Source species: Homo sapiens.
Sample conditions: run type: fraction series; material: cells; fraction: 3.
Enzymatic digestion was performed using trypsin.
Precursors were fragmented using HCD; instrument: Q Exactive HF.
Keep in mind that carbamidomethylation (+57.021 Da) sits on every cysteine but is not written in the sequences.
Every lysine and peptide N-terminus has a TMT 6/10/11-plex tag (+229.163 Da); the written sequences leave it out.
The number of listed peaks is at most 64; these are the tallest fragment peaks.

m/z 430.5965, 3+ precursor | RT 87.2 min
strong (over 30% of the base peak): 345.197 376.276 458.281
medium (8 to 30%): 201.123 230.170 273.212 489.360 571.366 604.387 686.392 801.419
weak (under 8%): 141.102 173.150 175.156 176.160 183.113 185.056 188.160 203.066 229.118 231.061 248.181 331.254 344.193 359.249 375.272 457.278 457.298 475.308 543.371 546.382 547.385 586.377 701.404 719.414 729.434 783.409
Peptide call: DLIDDLK (confidence 0.50); or DLLDDLK (confidence 0.50)
Precursor neutral mass: 1288.768 Da
Identified fragments (first sequence): 201.123 [internal ID-CO] | 203.066 [internal DD-CO] | 229.118 [internal ID] | 230.170 [tag ion] | 231.061 [internal DD] | 345.197 [b_1] | 359.249 [y_1-NH3] | 376.276 [y_1] | 458.281 [b_2] | 489.360 [y_2] | 543.371 [a_3] | 571.366 [b_3] | 586.377 [y_3-H2O] | 604.387 [y_3] | 686.392 [b_4] | 701.404 [y_4-H2O] | 719.414 [y_4] | 783.409 [b_5-H2O] | 801.419 [b_5]